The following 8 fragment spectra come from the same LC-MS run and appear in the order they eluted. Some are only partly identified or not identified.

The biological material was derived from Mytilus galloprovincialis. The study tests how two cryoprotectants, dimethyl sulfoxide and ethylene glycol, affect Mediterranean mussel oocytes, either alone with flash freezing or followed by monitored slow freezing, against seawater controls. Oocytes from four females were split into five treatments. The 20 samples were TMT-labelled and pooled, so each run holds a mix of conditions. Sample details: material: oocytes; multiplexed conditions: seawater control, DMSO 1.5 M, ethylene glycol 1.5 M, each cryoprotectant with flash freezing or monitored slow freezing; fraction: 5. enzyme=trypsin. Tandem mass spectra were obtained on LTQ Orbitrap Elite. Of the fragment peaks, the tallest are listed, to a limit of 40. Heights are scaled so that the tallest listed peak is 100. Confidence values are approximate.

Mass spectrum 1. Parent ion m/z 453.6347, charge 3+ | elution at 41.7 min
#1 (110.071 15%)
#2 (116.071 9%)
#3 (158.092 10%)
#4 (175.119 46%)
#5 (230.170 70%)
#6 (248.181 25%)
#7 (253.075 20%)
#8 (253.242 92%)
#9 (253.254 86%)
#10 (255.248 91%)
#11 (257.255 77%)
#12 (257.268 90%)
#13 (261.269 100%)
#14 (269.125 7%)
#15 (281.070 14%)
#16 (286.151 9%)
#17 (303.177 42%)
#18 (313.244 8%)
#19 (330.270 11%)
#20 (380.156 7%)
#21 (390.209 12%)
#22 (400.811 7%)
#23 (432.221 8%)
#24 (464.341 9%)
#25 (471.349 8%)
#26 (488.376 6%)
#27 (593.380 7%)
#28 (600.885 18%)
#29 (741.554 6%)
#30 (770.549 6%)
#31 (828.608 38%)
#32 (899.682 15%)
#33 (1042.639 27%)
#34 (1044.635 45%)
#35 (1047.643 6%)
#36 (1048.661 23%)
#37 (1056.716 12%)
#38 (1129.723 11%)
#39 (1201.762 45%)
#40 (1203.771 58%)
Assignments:
- 175.119: y1
- 303.177: y2
- 432.221: y3
- 471.349: b2
- 828.608: b3
- 464.341: b4^2
- 1056.716: b5
- 158.092: y1-17
- 286.151: y2-17
- 330.270: a1
- 230.170: cleaved tag
Best hit: K[TMT6plex]LK[TMT6plex]VEQR
Probability correct: 65%
Competing matches: [TMT6plex]-KLK[TMT6plex]VEQR, probability 15%
Source protein: Vitellogenin (MGAL_10B083961, A0A8B6F3S5)
Measured neutral mass: 1357.882 Da

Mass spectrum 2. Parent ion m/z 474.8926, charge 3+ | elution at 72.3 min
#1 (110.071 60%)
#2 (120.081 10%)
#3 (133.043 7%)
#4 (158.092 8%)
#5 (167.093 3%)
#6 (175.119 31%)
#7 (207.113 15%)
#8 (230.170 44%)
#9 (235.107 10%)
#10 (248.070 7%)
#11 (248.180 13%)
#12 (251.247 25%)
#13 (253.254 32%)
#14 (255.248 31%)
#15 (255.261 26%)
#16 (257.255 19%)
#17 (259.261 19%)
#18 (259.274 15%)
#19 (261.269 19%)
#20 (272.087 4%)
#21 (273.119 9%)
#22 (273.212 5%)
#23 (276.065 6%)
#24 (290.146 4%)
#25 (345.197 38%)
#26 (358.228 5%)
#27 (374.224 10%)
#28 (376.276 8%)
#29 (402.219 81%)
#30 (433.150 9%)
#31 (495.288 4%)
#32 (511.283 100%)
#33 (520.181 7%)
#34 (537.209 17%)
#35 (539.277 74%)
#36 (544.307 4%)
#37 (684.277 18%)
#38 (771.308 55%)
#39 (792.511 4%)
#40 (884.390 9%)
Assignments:
- 175.119: y1
- 290.146: y2
- 537.209: y4
- 684.277: y5
- 771.308: y6
- 884.390: y7
- 345.197: b1
- 402.219: b2
- 539.277: b3
- 158.092: y1-17
- 273.119: y2-17
- 433.150: y3-17
- 520.181: y4-17
- 374.224: a2
- 511.283: a3
- 207.113: SF-28 internal
- 235.107: SF internal
- 248.070: SC[Carbamidomethyl] internal
- 276.065: C[Carbamidomethyl]D internal
- 110.071: imm H
- 120.081: imm F
- 133.043: imm C(cam)
- 230.170: cleaved tag
Best hit: [TMT6plex]-N[Deamidated]GHISFSC[Carbamidomethyl]DR
Probability correct: 99%
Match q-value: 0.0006
Source protein: CSMD (MGAL_10B076815, A0A8B6GEX6)
Measured neutral mass: 1421.656 Da

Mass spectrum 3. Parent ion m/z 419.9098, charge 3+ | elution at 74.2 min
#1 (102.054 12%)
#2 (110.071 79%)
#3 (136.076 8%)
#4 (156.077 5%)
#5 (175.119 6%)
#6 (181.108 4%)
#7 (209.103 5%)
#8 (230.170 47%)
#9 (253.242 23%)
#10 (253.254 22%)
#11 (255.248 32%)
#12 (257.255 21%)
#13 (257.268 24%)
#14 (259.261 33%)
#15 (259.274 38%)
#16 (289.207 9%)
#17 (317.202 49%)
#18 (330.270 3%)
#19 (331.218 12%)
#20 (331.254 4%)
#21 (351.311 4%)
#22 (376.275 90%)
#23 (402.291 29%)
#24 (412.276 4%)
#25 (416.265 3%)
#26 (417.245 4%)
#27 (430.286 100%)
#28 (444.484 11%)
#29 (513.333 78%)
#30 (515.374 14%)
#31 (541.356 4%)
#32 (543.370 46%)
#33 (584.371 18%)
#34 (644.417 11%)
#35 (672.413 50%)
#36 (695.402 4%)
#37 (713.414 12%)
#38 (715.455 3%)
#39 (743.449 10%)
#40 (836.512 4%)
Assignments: no ion series assigned
Best hit: no reliable match
Measured neutral mass: 1256.708 Da

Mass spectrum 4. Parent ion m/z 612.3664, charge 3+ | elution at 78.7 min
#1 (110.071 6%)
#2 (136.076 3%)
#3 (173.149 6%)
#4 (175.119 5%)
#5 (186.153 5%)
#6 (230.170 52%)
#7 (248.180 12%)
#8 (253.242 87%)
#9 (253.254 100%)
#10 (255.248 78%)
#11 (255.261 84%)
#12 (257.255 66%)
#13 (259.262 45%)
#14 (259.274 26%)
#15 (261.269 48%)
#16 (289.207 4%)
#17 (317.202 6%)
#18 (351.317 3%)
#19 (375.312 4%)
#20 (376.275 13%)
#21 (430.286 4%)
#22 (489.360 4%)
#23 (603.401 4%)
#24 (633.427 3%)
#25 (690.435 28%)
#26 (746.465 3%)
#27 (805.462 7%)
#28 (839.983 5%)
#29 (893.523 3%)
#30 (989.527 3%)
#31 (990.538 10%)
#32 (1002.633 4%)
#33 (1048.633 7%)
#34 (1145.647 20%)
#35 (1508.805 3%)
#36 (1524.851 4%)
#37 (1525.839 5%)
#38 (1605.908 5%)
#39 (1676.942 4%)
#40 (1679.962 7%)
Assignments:
- 376.275: y1
- 489.360: y2
- 603.401: y3
- 690.435: y4
- 805.462: y5
- 317.202: b1
- 430.286: b2
- 1145.647: b6
- 289.207: a1
- 230.170: cleaved tag
Best hit: [TMT6plex]-SLK[TMT6plex]NEN[Deamidated]SNLK[TMT6plex]
Probability correct: 90%
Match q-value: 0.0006
Source protein: Ribosome-binding protein 1 (MGAL_10B058790, A0A8B6CZE9)
Measured neutral mass: 1834.077 Da

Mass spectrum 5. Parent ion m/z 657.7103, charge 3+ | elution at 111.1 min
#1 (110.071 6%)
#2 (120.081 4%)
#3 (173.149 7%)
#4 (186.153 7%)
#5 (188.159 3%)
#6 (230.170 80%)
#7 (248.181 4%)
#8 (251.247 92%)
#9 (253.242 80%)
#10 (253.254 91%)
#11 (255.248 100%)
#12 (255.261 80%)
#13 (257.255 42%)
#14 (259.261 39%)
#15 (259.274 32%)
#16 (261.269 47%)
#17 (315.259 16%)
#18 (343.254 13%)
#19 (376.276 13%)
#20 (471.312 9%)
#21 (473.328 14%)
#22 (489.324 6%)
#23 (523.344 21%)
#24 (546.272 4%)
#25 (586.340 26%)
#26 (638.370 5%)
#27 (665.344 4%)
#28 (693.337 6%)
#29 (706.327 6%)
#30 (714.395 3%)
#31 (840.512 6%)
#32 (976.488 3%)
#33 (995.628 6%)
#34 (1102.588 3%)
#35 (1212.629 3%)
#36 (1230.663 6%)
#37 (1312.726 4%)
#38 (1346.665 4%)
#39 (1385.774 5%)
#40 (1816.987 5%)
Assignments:
- 376.276: y1
- 523.344: y2
- 638.370: y3
- 995.628: y4
- 1385.774: y7
- 343.254: b1
- 471.312: b2
- 586.340: b3
- 714.395: b4
- 976.488: b6
- 315.259: a1
- 120.081: imm F
- 230.170: cleaved tag
Best hit: [TMT6plex]-IQN[Deamidated]QFDK[TMT6plex]DFK[TMT6plex]
Probability correct: 90%
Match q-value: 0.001
Source protein: VWFD domain-containing protein (MGAL_10B075027, A0A8B6DL53)
Measured neutral mass: 1970.109 Da

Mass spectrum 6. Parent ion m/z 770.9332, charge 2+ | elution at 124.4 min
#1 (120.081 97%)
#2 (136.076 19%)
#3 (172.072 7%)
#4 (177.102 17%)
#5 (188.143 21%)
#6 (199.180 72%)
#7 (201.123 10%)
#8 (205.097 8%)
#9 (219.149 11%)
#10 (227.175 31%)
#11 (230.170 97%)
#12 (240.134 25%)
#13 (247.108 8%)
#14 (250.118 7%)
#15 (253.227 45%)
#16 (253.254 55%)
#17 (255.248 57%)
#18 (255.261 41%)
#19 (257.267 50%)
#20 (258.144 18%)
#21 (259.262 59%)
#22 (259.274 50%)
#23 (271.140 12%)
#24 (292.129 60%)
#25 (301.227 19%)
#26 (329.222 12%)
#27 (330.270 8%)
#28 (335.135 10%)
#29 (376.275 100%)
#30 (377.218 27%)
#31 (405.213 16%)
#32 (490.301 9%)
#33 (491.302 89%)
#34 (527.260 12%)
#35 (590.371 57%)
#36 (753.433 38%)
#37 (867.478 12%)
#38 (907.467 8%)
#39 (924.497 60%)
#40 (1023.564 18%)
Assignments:
- 376.275: y1
- 491.302: y2
- 590.371: y3
- 753.433: y4
- 867.478: y5
- 924.497: y6
- 1023.564: y7
- 227.175: b2
- 907.467: y6-17
- 199.180: a2
- 172.072: GN internal
- 177.102: GF-28 internal
- 201.123: LS internal
- 205.097: GF internal
- 240.134: LSG-18 internal
- 258.144: LSG internal
- 271.140: VGN internal
- 292.129: SGF internal
- 335.135: GNY internal
- 405.213: LSGF internal
- 120.081: imm F
- 136.076: imm Y
- 230.170: cleaved tag
Best hit: ILSGFVGNYVDK[TMT6plex]
Probability correct: 99%
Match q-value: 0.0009
Source protein: Mitochondrial carrier (MGAL_10B090747, A0A8B6CZS1)
Measured neutral mass: 1539.852 Da

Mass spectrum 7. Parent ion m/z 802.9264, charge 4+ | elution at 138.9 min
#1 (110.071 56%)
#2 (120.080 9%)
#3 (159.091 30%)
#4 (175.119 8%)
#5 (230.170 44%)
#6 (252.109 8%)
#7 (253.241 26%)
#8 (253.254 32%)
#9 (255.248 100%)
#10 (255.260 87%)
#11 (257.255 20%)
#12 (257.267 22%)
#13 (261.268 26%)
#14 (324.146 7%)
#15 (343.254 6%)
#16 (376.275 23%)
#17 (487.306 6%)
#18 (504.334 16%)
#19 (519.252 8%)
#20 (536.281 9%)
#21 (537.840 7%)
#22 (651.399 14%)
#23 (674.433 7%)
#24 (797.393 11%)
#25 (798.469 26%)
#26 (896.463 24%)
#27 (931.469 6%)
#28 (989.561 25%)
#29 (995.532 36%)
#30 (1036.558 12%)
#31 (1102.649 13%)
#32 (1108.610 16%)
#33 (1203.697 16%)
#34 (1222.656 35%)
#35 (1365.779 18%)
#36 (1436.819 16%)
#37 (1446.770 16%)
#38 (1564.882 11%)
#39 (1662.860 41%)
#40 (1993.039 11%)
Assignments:
- 175.119: y1
- 536.281: y4
- 797.393: y6
- 896.463: y7
- 995.532: y8
- 1108.610: y9
- 1222.656: y10
- 989.561: b5
- 1102.649: b6
- 1203.697: b7
- 1446.770: b9
- 1662.860: b11
- 519.252: y4-17
- 110.071: imm H
- 120.080: imm F
- 159.091: imm W
- 230.170: cleaved tag
Best hit: [TMT6plex]-K[TMT6plex]DTGEITQDTDWHNIVVFNPYTR at M+1
Probability correct: 90%
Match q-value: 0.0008
Source protein: Single-stranded DNA-binding protein (MGAL_10B085049, A0A8B6HJ84)
Measured neutral mass: 3207.676 Da (M+1 peak)

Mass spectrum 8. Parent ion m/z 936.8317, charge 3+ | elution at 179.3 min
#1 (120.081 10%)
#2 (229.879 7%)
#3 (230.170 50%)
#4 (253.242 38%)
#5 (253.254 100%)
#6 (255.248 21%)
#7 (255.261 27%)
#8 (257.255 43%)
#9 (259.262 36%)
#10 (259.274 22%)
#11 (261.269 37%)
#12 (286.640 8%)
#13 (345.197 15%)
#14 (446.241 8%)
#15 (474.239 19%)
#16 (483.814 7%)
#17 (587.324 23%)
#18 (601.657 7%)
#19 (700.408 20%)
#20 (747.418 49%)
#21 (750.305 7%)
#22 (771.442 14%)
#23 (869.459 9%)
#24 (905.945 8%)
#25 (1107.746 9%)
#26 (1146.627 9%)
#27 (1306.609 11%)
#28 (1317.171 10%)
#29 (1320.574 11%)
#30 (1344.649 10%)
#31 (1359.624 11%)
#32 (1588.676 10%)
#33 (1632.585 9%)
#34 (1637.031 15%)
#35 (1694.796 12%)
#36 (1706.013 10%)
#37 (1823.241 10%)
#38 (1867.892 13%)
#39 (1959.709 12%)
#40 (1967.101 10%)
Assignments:
- 747.418: y7
- 345.197: b1
- 474.239: b2
- 587.324: b3
- 700.408: b4
- 771.442: b5
- 1146.627: b8
- 446.241: a2
- 120.081: imm F
- 230.170: cleaved tag
Best hit: [TMT6plex]-DELIAFLDK[TMT6plex]PMESNGIGPTFR
Probability correct: 75%
Measured neutral mass: 2807.473 Da